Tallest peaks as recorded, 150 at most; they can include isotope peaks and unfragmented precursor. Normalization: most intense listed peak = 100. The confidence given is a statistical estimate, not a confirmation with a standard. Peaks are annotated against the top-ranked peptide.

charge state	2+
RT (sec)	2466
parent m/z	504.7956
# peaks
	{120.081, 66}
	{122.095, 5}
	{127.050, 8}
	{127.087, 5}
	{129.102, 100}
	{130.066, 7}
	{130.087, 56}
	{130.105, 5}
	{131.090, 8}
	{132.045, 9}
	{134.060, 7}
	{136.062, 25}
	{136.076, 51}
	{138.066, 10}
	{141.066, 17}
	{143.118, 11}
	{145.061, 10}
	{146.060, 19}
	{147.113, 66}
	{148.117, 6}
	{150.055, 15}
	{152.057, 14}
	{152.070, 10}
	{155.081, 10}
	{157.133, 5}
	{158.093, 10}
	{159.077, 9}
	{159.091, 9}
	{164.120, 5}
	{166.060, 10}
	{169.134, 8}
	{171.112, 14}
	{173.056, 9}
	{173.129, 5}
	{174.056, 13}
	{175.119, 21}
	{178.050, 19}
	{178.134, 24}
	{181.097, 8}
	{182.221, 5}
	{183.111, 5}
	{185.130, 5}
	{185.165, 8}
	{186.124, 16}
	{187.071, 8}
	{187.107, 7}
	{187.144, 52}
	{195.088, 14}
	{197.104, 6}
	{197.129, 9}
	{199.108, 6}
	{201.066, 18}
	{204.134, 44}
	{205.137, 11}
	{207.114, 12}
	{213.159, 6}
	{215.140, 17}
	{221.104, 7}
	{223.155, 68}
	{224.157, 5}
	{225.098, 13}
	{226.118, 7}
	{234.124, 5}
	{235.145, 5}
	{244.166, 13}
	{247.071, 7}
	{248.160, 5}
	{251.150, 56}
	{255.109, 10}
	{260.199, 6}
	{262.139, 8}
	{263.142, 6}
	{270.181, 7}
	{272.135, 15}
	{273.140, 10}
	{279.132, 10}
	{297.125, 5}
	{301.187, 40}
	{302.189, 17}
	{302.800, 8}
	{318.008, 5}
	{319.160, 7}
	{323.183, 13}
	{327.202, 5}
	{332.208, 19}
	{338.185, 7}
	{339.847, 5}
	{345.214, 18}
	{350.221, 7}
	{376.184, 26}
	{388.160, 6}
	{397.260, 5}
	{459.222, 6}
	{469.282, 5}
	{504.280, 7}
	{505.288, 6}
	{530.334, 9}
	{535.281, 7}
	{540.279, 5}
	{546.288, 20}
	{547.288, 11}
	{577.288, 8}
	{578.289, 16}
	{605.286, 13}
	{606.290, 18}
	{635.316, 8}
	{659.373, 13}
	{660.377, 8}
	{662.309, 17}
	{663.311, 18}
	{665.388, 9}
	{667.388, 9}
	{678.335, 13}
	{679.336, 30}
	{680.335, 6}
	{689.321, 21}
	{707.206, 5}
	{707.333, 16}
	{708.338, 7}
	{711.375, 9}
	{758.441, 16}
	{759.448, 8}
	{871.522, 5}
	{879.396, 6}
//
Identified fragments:
* 147.11 = y1+ +K
* 262.14 = y2+ +D
* 319.16 = y3+ +G
* 376.18 = y4+ +G
* 546.29 = y6+ +GL
* 659.37 = y7+ +I
* 758.44 = y8+ +V
* 871.52 = y9+ +L
* 251.15 = b2+ +HL
* 350.22 = b3+ +V
* 129.10 = y1-H2O+
* 130.09 = y1-NH3+
* 332.21 = b3-H2O+
* 223.16 = a2+
* 270.18 = internal-VIG
* 130.11 = y1-H2O+ M+1
* 131.09 = y1-NH3+ M+1
* 148.12 = y1+ M+1
* 224.16 = a2+ M+1
* 547.29 = y6+ M+1
* 660.38 = y7+ M+1
* 759.45 = y8+ M+1
Candidate: HLVIGLGGDK 99%
Molecular formula: C45H77N13O13
Explained intensity: 30%
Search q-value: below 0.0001
Protein's organism: Proteus mirabilis
Order taken from the database: G5-L6

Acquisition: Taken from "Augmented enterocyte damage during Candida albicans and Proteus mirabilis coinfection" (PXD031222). The study's record names Candida albicans and Proteus mirabilis HI4320. Experimental condition: strain: HI4320; medium: KBM cell culture medium; treatment: none (unconditioned medium); time: 5 h. Digest: trypsin. These spectra were measured on Q Exactive HF.